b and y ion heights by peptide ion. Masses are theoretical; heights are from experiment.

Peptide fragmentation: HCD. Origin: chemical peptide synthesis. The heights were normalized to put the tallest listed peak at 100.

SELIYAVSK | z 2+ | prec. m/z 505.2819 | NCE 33
147.113 <37> (y1)
217.082 <100> (b2)
234.145 <33> (y2)
284.160 <4> (y5^2)
330.166 <35> (b3)
333.213 <19> (y3)
404.250 <18> (y4)
443.250 <3> (b4)
567.314 <76> (y5)
680.398 <44> (y6)
793.482 <50> (y7)

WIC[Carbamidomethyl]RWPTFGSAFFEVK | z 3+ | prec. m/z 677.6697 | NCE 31
147.113 <18> (y1)
246.181 <25> (y2)
300.171 <9> (b2)
375.224 <7> (y3)
401.694 <6> (b5^2)
450.221 <2> (b6^2)
500.745 <2> (b7^2)
516.263 <2> (y9^2)
522.292 <13> (y4)
574.279 <2> (b8^2)
615.314 <2> (y11^2)
616.302 <11> (b4)
669.361 <17> (y5)
740.398 <10> (y6)
802.382 <12> (b5)
827.430 <11> (y7)
866.419 <100> (y14^2)
884.451 <46> (y8)
922.961 <48> (y15^2)
1000.482 <8> (b7)
1031.520 <26> (y9)
1132.567 <9> (y10)
1147.551 <3> (b8)
1229.620 <6> (y11)

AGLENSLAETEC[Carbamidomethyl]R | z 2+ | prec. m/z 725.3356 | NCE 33
129.066 <2> (b2)
175.119 <9> (y1)
242.150 <24> (b3)
335.150 <22> (y2)
371.193 <10> (b4)
464.192 <10> (y3)
483.221 <1> (y8^2)
485.235 <3> (b5)
565.240 <37> (y4)
572.267 <4> (b6)
661.306 <1> (y11^2)
685.352 <1> (b7)
694.282 <41> (y5)
756.389 <1> (b8)
765.320 <100> (y6)
878.404 <47> (y7)
965.436 <43> (y8)
986.479 <1> (b10)
1079.479 <50> (y9)
1208.521 <19> (y10)
1321.605 <1> (y11)
1378.627 <1> (y12)

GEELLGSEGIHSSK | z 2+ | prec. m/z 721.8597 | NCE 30
147.113 <4> (y1)
187.071 <35> (b2)
234.145 <4> (y2)
316.114 <62> (b3)
321.177 <13> (y3)
422.712 <1> (y8^2)
429.198 <35> (b4)
451.222 <2> (y9^2)
458.236 <18> (y4)
507.764 <6> (y10^2)
542.282 <9> (b5)
564.306 <6> (y11^2)
571.320 <3> (y5)
599.304 <2> (b6)
628.341 <11> (y6)
628.828 <11> (y12^2)
686.336 <2> (b7)
693.349 <2> (y13^2)
757.384 <9> (y7)
844.416 <16> (y8)
872.400 <3> (b9)
901.437 <100> (y9)
985.484 <3> (b10)
1014.521 <43> (y10)
1122.543 <4> (b11)
1127.605 <8> (y11)
1209.575 <2> (b12)
1256.648 <5> (y12)

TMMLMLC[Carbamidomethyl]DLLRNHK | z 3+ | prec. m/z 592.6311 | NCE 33
147.113 <26> (y1)
233.095 <51> (b2)
284.172 <7> (y2)
364.136 <13> (b3)
398.215 <4> (y3)
477.220 <2> (b4)
528.274 <13> (y8^2)
554.316 <8> (y4)
584.816 <25> (y9^2)
650.337 <56> (y10^2)
667.400 <5> (y5)
706.879 <54> (y11^2)
772.399 <100> (y12^2)
780.484 <9> (y6)
837.919 <7> (y13^2)
895.511 <10> (y7)
1055.542 <19> (y8)
1168.625 <11> (y9)
1299.666 <7> (y10)

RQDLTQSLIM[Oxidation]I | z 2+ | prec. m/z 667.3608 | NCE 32
132.102 <2> (y1)
279.137 <87> (y2)
285.167 <2> (b2)
307.666 <1> (b5^2)
371.696 <2> (b6^2)
392.221 <17> (y3)
400.194 <11> (b3)
415.212 <17> (b7^2)
471.754 <8> (b8^2)
505.305 <1> (y4)
513.278 <11> (b4)
528.296 <5> (b9^2)
592.337 <1> (y5)
601.814 <2> (b10^2)
614.326 <9> (b5)
742.384 <19> (b6)
829.416 <43> (b7)
942.500 <100> (b8)
1055.584 <73> (b9)
1202.620 <5> (b10)

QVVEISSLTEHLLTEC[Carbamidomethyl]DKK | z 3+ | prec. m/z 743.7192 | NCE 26
147.113 <4> (y1)
228.134 <17> (b2)
275.208 <8> (y2)
327.203 <5> (b3)
456.245 <4> (b4)
550.265 <2> (y4)
569.329 <1> (b5)
572.295 <3> (y9^2)
668.859 <1> (b12^2)
679.308 <1> (y5)
687.340 <7> (y11^2)
743.393 <100> (b7)
743.882 <79> (y12^2)
780.356 <5> (y6)
787.398 <13> (y13^2)
830.914 <75> (y14^2)
887.456 <45> (y15^2)
893.440 <7> (y7)
951.977 <45> (y16^2)
1001.512 <69> (y17^2)
1006.524 <5> (y8)
1051.046 <3> (y18^2)
1143.583 <2> (y9)
1373.673 <1> (y11)

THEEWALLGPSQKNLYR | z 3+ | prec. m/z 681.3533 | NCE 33
175.119 <74> (y1)
239.114 <100> (b2)
338.182 <17> (y2)
368.156 <19> (b3)
497.199 <31> (b4)
503.277 <45> (y8^2)
531.788 <51> (y9^2)
565.309 <28> (y4)
588.330 <27> (y10^2)
675.328 <18> (b12^2)
693.404 <18> (y5)
754.315 <52> (b6)
796.397 <15> (b14^2)
837.952 <20> (y14^2)
867.400 <32> (b7)
902.473 <40> (y15^2)
908.495 <38> (y7)
1005.548 <52> (y8)
1062.569 <77> (y9)
1175.653 <30> (y10)